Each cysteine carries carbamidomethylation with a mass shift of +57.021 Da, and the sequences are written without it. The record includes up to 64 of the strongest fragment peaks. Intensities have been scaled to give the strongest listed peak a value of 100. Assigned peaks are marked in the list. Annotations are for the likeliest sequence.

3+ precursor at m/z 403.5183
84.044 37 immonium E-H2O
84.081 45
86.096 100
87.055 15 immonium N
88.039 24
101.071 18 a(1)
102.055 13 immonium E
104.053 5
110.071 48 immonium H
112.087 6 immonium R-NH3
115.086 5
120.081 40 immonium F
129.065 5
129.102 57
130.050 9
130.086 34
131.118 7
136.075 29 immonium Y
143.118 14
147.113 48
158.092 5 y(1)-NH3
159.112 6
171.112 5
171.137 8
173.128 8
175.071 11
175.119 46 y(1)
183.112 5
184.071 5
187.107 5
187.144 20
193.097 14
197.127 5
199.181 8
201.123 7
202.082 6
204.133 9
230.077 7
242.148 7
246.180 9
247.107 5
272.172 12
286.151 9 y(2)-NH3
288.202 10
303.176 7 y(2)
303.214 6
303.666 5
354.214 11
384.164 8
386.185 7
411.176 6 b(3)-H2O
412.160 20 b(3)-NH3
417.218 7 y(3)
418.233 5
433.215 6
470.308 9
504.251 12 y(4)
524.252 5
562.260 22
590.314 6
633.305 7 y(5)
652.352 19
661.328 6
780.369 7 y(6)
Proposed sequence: QYHFESNQR
Probability: 99%
PTMs: none; Calculated mass: 1207.5370 Da; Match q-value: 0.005; Protein: Peroxisomal biogenesis factor 3 (PEX3, P56589); Protein positions: 55-63; Taxon: Homo sapiens; Measured neutral mass: 1207.533 Da

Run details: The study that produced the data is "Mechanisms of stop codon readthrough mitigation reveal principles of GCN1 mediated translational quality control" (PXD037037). Organisms in this study: Caenorhabditis elegans and Homo sapiens. The digestion used trypsin. MS2 spectra: HCD, acquired on Q Exactive HF.